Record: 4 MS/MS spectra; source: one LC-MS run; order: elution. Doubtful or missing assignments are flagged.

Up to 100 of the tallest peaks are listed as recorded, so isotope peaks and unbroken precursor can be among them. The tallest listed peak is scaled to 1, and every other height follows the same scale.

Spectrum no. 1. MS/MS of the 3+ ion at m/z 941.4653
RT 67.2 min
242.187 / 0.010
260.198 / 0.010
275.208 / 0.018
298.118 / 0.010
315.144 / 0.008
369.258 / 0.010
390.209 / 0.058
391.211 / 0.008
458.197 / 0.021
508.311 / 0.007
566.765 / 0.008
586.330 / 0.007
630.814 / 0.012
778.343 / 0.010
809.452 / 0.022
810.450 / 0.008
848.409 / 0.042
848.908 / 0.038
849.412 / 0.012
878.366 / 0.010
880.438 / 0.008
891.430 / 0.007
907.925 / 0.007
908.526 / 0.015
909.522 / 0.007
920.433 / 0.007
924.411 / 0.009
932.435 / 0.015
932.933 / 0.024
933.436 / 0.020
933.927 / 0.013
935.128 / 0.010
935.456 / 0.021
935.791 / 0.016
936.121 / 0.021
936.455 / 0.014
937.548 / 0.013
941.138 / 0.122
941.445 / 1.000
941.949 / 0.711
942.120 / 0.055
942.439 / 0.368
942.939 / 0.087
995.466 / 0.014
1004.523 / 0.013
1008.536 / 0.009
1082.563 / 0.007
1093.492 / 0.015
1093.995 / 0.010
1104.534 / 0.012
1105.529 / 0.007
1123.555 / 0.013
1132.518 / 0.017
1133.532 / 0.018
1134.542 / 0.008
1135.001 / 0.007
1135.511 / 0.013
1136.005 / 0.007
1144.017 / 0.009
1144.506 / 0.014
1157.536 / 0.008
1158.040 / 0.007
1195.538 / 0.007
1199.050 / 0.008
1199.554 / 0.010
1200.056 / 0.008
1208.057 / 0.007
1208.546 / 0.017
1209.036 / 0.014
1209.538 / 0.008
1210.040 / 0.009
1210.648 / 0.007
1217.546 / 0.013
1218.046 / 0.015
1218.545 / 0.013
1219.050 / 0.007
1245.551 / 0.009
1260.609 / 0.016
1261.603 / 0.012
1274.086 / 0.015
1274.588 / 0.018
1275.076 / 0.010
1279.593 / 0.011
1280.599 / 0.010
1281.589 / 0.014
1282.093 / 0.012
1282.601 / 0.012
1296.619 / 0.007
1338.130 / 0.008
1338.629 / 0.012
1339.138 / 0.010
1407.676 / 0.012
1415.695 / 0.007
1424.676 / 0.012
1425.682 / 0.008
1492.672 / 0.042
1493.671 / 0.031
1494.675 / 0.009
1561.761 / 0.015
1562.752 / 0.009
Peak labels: [(260.198, "y2 +LK"), (508.311, "y4 +TF"), (880.438, "y7 +NEE"), (995.466, "y8 +D"), (1132.518, "y9 +H"), (566.765, "y9(2+)"), (1279.593, "y10 +F"), (369.258, "b3 +RLV"), (1093.492, "b18(2+)"), (1208.546, "b20(2+) +ET"), (242.187, "y2-18"), (935.456, "precursor-18(3+)"), (935.791, "precursor-18(3+) 13C"), (936.121, "precursor-18(3+) 13C2"), (936.455, "precursor-18(3+) 13C3"), (1093.995, "b18(2+) 13C"), (1280.599, "y10 13C")]
Call: RLVRPEVDVM(ox)C(cam)TAFHDNEETFLK [good, 90%]

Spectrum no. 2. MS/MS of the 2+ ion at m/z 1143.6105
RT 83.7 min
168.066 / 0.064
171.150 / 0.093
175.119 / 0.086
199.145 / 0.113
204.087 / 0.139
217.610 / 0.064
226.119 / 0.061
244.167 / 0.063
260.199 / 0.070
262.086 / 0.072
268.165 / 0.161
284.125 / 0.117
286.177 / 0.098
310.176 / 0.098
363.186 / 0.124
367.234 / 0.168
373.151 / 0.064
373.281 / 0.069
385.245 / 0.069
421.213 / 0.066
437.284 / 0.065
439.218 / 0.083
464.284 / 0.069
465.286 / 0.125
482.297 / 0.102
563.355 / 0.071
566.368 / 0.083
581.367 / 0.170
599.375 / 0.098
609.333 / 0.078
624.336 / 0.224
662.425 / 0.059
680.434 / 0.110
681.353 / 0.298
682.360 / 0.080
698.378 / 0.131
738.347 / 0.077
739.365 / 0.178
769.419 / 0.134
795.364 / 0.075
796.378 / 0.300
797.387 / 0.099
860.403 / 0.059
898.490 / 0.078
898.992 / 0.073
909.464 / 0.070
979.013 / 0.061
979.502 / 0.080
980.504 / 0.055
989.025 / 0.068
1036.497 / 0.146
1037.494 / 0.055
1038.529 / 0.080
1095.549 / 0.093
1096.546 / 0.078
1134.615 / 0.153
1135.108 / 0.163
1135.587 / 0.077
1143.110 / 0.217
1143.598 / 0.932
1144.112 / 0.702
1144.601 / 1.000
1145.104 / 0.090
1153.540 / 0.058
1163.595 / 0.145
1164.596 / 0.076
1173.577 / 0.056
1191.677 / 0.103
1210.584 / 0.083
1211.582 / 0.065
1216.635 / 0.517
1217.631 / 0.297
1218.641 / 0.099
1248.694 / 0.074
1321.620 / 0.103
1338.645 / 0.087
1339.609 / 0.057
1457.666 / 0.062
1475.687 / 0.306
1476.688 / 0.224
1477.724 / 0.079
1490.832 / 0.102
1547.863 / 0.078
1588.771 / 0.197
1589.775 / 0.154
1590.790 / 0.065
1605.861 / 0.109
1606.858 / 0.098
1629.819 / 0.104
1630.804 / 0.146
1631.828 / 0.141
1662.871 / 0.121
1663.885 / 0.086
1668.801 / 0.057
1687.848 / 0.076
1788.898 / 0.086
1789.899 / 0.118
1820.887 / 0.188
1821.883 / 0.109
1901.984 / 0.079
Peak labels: nothing assigned
Call: none found

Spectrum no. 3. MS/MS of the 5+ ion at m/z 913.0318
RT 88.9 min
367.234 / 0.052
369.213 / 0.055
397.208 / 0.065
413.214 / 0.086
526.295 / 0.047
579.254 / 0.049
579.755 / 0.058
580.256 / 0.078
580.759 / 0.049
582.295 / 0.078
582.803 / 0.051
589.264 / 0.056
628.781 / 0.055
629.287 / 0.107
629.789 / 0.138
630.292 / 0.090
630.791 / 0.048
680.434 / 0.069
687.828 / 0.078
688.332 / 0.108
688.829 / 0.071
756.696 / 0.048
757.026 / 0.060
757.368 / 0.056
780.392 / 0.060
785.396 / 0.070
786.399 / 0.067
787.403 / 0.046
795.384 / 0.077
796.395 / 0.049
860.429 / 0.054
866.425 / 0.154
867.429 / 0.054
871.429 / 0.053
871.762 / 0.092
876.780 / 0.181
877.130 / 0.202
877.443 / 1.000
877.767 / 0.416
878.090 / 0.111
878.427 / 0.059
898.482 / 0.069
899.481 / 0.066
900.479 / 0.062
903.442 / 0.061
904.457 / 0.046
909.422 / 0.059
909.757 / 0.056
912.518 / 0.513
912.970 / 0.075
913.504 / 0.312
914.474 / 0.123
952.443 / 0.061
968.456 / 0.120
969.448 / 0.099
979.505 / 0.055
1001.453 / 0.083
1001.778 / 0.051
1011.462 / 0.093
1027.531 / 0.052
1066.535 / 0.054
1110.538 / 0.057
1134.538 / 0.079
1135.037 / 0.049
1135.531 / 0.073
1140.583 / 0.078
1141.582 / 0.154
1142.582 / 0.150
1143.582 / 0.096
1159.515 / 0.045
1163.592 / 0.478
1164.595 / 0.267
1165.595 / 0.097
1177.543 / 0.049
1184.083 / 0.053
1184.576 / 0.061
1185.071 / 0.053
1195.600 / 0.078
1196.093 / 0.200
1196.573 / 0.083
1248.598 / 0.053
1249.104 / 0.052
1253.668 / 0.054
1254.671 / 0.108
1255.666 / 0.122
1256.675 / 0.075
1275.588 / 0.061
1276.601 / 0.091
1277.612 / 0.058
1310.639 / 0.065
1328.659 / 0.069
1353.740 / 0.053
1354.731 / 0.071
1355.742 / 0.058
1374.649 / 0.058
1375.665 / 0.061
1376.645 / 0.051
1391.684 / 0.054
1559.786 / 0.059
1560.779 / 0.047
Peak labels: [(795.384, "y7"), (866.425, "y8 +A"), (979.505, "y9 +L"), (1066.535, "y10 +S"), (1163.592, "y11 +P"), (582.295, "y11(2+)"), (1391.684, "y13 +DL"), (1559.786, "y15 +PA"), (780.392, "y15(2+)"), (968.456, "y26(3+)"), (1276.601, "y34(3+)"), (1001.453, "b24(3+)"), (687.828, "y13-17(2+)"), (1374.649, "y25-18(2+)"), (397.208, "b3-17"), (969.448, "b15-18(2+)"), (369.213, "PSLA internal"), (688.332, "y13-17(2+) 13C"), (688.829, "y13-17(2+) 13C2"), (867.429, "y8 13C"), (1164.595, "y11 13C"), (1165.595, "y11 13C2"), (1560.779, "y15 13C")]
Call: (carb)-LKEC(cam)C(cam)EKPLLEKSHC(cam)IAEVENDEM(ox)PADLPSLAADFVESK [speculative, 20%] / LK(carb)EC(cam)C(cam)EKPLLEKSHC(cam)IAEVENDEM(ox)PADLPSLAADFVESK [speculative, 10%]
Positional isomers that this scan does not fully resolve.

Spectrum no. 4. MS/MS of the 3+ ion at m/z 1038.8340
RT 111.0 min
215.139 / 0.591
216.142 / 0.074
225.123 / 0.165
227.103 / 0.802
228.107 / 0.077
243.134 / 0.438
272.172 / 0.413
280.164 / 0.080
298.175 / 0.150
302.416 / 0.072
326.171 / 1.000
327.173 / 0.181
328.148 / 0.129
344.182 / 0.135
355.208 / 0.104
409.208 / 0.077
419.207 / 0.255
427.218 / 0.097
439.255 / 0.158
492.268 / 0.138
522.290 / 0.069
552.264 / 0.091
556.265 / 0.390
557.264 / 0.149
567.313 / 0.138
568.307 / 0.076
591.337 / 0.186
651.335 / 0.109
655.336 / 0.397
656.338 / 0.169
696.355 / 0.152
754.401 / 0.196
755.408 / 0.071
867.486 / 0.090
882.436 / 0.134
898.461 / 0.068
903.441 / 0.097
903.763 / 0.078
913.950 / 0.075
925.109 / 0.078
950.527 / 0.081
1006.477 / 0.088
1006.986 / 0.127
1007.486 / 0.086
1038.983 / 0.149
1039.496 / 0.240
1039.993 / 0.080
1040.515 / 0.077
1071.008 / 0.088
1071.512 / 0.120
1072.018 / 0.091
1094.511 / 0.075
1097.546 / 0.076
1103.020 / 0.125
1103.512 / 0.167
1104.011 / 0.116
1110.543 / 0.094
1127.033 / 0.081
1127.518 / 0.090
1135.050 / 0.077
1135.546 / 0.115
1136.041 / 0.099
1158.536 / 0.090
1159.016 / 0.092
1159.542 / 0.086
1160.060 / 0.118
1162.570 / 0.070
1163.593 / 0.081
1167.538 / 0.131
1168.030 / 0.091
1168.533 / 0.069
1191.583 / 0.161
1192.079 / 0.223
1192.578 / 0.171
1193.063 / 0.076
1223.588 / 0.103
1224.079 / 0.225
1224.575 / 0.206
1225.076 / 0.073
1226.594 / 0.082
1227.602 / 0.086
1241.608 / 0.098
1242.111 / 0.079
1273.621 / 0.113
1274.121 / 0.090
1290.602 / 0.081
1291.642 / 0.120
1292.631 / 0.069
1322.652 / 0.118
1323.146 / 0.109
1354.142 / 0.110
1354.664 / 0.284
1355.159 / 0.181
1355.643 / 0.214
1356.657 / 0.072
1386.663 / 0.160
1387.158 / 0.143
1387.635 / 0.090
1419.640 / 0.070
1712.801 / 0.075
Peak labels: [(272.172, "y2 +PR"), (419.207, "y3 +M(ox)"), (556.265, "y4 +H"), (655.336, "y5 +V"), (754.401, "y6 +V"), (867.486, "y7 +L"), (1290.602, "y10 +EMM(diox)"), (1419.640, "y11 +E"), (243.134, "b2 +EL"), (344.182, "b3 +T"), (355.208, "y3-64"), (492.268, "y4-64"), (591.337, "y5-64"), (1226.594, "y10-64"), (1355.643, "y11-64"), (1712.801, "y14-64"), (225.123, "b2-18"), (326.171, "b3-18"), (552.264, "b5-18"), (651.335, "b6-18"), (215.139, "a2"), (328.148, "TPE internal"), (427.218, "TPEV internal"), (439.255, "PEVL internal"), (567.313, "PEVLQ internal"), (696.355, "PEVLQE internal"), (216.142, "a2 13C"), (327.173, "b3-18 13C"), (557.264, "y4 13C"), (656.338, "y5 13C"), (755.408, "y6 13C"), (1227.602, "y10-64 13C"), (1356.657, "y11-64 13C")]
Call: ELTPEVLQEWLDELEEMM(diox)LVVHM(ox)PR [tentative, 50%] / ELTPEVLQEWLDELEEM(diox)MLVVHM(ox)PR [tentative, 40%]
Positional isomers that this scan does not fully resolve.

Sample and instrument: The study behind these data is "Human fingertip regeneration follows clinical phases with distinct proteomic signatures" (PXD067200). Source organism: Homo sapiens. Conditions of this sample: material: wound fluid; clinical group: fingertip amputation wound; treatment: silicone finger cap. For digestion, trypsin was used. Measured on Q Exactive HF.